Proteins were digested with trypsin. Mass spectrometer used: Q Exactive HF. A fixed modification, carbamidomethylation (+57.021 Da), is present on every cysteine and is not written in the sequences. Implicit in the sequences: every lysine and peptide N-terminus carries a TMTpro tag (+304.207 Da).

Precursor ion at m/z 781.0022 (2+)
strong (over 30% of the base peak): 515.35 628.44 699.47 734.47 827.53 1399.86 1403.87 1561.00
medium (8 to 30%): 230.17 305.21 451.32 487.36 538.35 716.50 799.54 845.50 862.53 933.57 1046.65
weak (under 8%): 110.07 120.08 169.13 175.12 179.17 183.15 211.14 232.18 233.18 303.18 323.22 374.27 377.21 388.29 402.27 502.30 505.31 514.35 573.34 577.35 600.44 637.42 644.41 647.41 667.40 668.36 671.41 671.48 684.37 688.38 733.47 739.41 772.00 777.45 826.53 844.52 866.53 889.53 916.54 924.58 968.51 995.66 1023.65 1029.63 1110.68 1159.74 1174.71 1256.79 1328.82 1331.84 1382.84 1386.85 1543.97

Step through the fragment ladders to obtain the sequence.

Given a precursor m/z of 781.0022 and a charge of 2+, the neutral mass equals 1559.990 Da.

Stepping through the y ions from the C-terminus, beginning from water plus a proton (19.018):
y1 451.32: +432.30 = K(+304.21)
y2 538.35: +87.03 = S
y3 637.42: +99.07 = V
y4 734.47: +97.05 = P
y5 862.53: +128.06 = Q
y6 933.57: +71.04 = A
y7 1046.65: +113.08 = L/I
y8 1159.74: +113.09 = L/I
Remaining mass between the last y ion and MH+: 401.26 = P with the terminal +304.21

Starting from a proton (1.007), the b series reads from the N-terminus:
b1 402.27: +401.26 = P with the terminal +304.21
b2 515.35: +113.08 = L/I
b3 628.44: +113.09 = L/I
b4 699.47: +71.03 = A
b5 827.53: +128.06 = Q
b6 924.58: +97.05 = P
b7 1023.65: +99.07 = V
b8 1110.68: +87.03 = S
Whole peptide (MH+, less water) minus the last b ion: 432.31 = K(+304.21)

The matched sequence, PILAQPVSK, has a theoretical mass of 1559.990 Da. The ladders do not distinguish L from I.

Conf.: high
Peak labels: intact tag = 305.21, a1 = 374.27, b1 = 402.27, y1 = 451.32, a2 = 487.36, b2 = 515.35, y2 = 538.35, a3 = 600.44, b3 = 628.44, y3 = 637.42, a4 = 671.48, b4 = 699.47, y4 = 734.47, parent-H2O^2 = 772.00, a5 = 799.54, b5 = 827.53, y5-H2O = 844.52, y5-NH3 = 845.50, y5 = 862.53, y6-NH3 = 916.54, b6 = 924.58, y6 = 933.57, a7 = 995.66, b7 = 1023.65, y7-NH3 = 1029.63, y7 = 1046.65, b8 = 1110.68, y8 = 1159.74, parent = 1561.00